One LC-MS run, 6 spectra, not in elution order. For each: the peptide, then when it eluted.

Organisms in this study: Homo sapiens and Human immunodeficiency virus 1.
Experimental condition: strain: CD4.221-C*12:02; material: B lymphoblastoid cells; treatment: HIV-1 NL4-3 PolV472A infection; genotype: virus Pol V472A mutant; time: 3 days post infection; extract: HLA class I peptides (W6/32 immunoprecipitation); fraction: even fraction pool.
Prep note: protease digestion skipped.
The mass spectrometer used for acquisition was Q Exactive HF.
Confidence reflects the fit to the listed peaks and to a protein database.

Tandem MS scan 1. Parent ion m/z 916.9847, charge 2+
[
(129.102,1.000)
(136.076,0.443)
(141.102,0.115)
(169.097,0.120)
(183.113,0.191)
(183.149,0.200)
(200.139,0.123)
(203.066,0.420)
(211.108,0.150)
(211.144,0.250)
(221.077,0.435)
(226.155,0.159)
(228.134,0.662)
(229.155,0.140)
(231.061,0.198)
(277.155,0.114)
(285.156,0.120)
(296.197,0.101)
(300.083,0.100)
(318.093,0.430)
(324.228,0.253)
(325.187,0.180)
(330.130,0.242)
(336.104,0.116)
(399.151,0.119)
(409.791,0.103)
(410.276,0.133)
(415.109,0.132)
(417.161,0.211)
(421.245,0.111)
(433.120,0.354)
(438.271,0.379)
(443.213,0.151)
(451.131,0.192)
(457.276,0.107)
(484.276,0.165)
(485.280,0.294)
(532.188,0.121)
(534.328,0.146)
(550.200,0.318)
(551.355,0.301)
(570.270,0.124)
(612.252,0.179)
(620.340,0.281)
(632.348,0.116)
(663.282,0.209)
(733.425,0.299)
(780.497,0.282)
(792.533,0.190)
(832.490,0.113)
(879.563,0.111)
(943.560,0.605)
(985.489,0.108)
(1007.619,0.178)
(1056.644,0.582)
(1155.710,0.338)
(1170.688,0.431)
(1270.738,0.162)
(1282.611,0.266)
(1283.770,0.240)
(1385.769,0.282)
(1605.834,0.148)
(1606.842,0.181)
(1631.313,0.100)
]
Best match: LNPLIKLSGAYLVDDSD (high, 99%)
Peak labels: y2 (221.077); y3 (336.104); y4 (451.131); y5 (550.200); y6 (663.282); y12 (1282.611); y15 (1605.834); b2 (228.134); b3 (325.187); b4 (438.271); b5 (551.355); b7 (792.533); b8 (879.563); b10 (1007.619); b11 (1170.688); b12 (1283.770); y2-H2O (203.066); y3-H2O (318.093); y4-H2O (433.120); y5-H2O (532.188); b2-NH3 (211.108); b4-NH3 (421.245); b5-NH3 (534.328); a2 (200.139); a4 (410.276); int. PL-CO (183.149); int. PL (211.144); int. DD (231.061); int. YL (277.155); int. PLI (324.228); int. VDD (330.130); int. VDDS (417.161); int. LVDD (443.213); imm Y (136.076); y15 isotope (1606.842)
Retention time: 74.5 min

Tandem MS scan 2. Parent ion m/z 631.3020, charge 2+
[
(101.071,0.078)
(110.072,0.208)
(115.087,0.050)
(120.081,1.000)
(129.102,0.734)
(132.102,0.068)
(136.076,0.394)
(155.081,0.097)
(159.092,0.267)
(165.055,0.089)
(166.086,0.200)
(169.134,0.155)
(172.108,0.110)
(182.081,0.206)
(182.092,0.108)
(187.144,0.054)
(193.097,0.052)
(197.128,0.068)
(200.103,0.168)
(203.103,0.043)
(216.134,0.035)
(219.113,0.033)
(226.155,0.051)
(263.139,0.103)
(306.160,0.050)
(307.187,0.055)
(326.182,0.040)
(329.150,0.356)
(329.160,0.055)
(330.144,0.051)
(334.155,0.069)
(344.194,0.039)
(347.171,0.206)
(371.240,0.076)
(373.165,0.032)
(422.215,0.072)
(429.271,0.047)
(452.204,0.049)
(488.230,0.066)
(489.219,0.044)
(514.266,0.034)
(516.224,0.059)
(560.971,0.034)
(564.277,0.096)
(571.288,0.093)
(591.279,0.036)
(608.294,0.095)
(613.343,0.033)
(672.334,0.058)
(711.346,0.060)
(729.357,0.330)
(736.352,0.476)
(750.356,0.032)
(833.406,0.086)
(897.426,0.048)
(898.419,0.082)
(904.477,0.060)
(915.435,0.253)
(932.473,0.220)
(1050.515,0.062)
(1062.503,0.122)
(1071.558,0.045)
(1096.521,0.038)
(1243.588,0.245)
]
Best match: QAFWGTGKGYF (high, 99%)
Peak labels: y1 (166.086); y2 (329.150); y4 (514.266); y5 (571.288); y6 (672.334); y7 (729.357); y8 (915.435); y9 (1062.503); b2 (200.103); b3 (347.171); b10 (1096.521); y7-H2O (711.346); y8-H2O (897.426); b2-H2O (182.092); b3-H2O (329.160); b3-NH3 (330.144); b4-NH3 (516.224); a1 (101.071); a2 (172.108); int. AF (219.113); int. FW-CO (306.160); int. FW (334.155); int. GTGK (344.194); imm F (120.081); imm Y (136.076); imm W (159.092)
Retention time: 63.2 min

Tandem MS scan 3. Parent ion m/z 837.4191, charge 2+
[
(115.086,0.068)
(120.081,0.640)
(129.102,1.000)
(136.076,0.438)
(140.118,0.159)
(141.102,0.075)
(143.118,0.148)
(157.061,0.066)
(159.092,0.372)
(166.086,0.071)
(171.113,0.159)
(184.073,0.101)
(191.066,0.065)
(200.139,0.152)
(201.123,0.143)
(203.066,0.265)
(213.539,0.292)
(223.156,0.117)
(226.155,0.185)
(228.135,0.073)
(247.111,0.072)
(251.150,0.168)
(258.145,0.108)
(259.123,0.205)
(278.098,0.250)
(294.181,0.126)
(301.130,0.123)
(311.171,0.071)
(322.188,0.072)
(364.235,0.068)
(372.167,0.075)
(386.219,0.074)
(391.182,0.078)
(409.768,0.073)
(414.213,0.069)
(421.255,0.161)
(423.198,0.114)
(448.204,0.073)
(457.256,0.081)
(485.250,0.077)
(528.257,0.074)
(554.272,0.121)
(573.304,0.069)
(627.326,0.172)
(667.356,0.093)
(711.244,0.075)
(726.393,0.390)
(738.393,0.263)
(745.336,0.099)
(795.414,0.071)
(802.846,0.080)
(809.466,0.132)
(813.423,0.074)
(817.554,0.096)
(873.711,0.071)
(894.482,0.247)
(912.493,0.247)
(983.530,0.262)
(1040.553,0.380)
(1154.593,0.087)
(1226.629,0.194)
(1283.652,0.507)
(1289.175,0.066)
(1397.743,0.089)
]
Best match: YINHVVSVAGWGISDG (fairly high, 85%) or YIHNVVSVAGWGISDG (very low, 10%)
Two adjacent residues could be the other way round.
Peak labels for the first candidate: y2 (191.066); y3 (278.098); y4 (391.182); y5 (448.204); b4 (528.257); b5 (627.326); b6 (726.393); b7 (813.423); b8 (912.493); b9 (983.530); b10 (1040.553); b11 (1226.629); b12 (1283.652); b7-H2O (795.414); b8-H2O (894.482); int. VAG (228.135); int. SVA (258.145); int. GWG (301.130); int. AGWG (372.167); int. VAGW (414.213); imm Y (136.076); imm W (159.092)
Retention time: 64.7 min

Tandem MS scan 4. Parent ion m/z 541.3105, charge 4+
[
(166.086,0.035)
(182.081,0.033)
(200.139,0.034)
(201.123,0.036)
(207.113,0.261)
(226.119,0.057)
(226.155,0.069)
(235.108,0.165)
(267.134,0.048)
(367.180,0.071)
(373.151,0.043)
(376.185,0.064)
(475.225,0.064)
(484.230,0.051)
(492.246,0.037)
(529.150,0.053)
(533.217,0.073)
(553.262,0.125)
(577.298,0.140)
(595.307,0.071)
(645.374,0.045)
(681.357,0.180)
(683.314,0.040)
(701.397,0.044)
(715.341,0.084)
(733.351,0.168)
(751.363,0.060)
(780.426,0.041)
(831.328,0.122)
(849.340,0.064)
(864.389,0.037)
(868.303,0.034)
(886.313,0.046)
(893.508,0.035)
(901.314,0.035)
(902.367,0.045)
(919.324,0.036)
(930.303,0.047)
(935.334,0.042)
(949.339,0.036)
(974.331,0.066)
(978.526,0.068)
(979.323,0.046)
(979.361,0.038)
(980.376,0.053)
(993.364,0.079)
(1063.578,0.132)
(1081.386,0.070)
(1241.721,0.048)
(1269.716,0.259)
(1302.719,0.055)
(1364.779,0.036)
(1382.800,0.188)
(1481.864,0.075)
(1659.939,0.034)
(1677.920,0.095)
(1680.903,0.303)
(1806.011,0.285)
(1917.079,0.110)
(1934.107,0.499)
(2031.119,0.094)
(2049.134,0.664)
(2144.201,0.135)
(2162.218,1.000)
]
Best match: IDKKISRLDAELVKYKDQ (high, 99%)
Peak labels: y4 (553.262); y5 (681.357); y6 (780.426); y7 (893.508); y14 (1677.920); y15 (1806.011); y16 (1934.107); y16+++ (645.374); y17 (2049.134); b11 (1269.716); b12 (1382.800); b13 (1481.864); y16-NH3 (1917.079); y17-H2O (2031.119); b12-H2O (1364.779); a2 (201.123); a11 (1241.721); prec (2162.218)
Retention time: 42.0 min

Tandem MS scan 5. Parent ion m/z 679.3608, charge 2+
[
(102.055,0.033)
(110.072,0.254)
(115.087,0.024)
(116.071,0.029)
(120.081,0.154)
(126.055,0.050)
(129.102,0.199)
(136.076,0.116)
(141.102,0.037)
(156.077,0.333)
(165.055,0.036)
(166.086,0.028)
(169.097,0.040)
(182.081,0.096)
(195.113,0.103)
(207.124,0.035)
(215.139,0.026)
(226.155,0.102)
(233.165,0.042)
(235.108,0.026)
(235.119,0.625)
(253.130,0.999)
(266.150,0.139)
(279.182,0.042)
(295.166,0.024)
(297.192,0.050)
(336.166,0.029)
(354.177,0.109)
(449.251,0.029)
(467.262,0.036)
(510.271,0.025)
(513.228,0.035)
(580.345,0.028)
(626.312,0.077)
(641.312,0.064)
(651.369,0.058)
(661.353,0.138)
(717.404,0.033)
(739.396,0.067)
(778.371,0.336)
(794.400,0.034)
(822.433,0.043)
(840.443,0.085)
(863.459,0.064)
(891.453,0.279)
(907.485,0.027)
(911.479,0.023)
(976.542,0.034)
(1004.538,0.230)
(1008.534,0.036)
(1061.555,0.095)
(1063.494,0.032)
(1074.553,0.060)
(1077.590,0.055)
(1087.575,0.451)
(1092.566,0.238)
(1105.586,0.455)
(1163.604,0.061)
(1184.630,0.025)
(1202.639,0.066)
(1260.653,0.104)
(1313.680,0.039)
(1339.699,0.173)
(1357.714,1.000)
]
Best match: PPAPFMHILTPH (high, 99%)
Peak labels: y1 (156.077); y2 (253.130); y3 (354.177); y4 (467.262); y5 (580.345); y6 (717.404); y9 (1092.566); y10 (1163.604); y11 (1260.653); b2 (195.113); b3 (266.150); b5 (510.271); b6 (641.312); b7 (778.371); b8 (891.453); b9 (1004.538); b10 (1105.586); b11 (1202.639); y2-H2O (235.119); y3-H2O (336.166); y4-H2O (449.251); y9-H2O (1074.553); b10-H2O (1087.575); b11-H2O (1184.630); a8 (863.459); a9 (976.542); a10 (1077.590); prec (1357.714); int. PA-CO (141.102); int. PA (169.097); int. LT (215.139); int. PFMH (513.228); int. PFMHI (626.312); int. PFMHIL (739.396); imm H (110.072); imm F (120.081)
Retention time: 64.9 min

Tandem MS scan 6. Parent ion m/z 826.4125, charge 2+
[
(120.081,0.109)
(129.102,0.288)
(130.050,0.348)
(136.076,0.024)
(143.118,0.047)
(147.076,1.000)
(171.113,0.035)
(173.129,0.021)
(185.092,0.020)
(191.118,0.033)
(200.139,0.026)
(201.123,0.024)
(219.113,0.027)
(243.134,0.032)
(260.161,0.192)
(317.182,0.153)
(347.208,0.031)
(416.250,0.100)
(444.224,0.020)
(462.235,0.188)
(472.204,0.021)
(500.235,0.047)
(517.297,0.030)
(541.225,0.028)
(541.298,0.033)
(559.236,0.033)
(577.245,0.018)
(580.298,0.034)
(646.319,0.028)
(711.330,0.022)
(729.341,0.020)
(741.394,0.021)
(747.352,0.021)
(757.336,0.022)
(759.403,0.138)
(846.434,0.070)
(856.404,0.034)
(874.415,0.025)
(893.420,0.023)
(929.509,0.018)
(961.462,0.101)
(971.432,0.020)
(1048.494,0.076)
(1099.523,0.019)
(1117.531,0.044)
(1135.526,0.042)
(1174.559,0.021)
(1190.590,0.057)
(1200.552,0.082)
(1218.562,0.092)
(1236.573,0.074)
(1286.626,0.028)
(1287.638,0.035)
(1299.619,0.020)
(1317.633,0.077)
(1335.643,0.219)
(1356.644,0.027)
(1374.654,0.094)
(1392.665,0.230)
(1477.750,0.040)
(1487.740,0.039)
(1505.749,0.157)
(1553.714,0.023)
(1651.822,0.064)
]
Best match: FAKDPSLSDSSTVGLQ (high, 99%)
Peak labels: y1 (147.076); y2 (260.161); y3 (317.182); y4 (416.250); y5 (517.297); y9 (893.420); y12 (1190.590); b2 (219.113); b3 (347.208); b4 (462.235); b6 (646.319); b7 (759.403); b8 (846.434); b9 (961.462); b10 (1048.494); b11 (1135.526); b12 (1236.573); b13 (1335.643); b14 (1392.665); b15 (1505.749); y1-NH3 (130.050); y2-NH3 (243.134); b4-H2O (444.224); b7-H2O (741.394); b12-H2O (1218.562); b13-H2O (1317.633); b14-H2O (1374.654); b15-H2O (1487.740); a2 (191.118); a15 (1477.750); prec (1651.822); int. GL-CO (143.118); int. GL (171.113); int. SL-CO (173.129); int. PS (185.092); int. AK (200.139); int. SL (201.123); int. PSLSD (500.235); imm F (120.081)
Retention time: 51.7 min